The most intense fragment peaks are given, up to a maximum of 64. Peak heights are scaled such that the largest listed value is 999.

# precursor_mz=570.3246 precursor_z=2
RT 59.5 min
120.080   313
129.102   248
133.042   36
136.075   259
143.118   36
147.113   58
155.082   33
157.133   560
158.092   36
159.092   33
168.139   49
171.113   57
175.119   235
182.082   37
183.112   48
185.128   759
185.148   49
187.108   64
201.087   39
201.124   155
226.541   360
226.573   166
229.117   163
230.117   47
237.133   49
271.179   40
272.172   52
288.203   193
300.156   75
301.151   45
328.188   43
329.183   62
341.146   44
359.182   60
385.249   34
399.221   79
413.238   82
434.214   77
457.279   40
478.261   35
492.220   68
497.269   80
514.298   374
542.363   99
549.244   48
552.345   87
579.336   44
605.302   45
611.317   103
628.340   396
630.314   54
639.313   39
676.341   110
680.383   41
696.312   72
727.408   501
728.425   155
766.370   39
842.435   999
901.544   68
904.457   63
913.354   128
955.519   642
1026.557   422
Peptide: IAIDVNPEIR (99%)
Mods: none
Share of listed intensity explained: 63%
Cleavages seen: 8 of 9
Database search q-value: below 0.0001
Ions assigned: 157.133: a2+ | 158.092: y1-NH3+ | 175.119: y1+ | 185.128: b2+ | 201.124: int. ID-CO | 229.117: int. ID | 271.179: y2-NH3+ | 288.203: y2+ | 300.156: int. AID | 328.188: int. IDV | 341.146: int. NPE | 399.221: int. AIDV | 413.238: b4+ | 478.261: y8++ | 497.269: y4-NH3+ | 514.298: y4+ | 611.317: y5-NH3+ | 628.340: y5+ | 727.408: y6+ | 842.435: y7+ | 955.519: y8+ | 1026.557: y9+

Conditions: Sampled organism(s): Fervidobacterium pennivorans DSM 9078. The sample: strain: DSM 9078; genome: CP003260. For digestion, trypsin was used. Instrument | Orbitrap Exploris 480.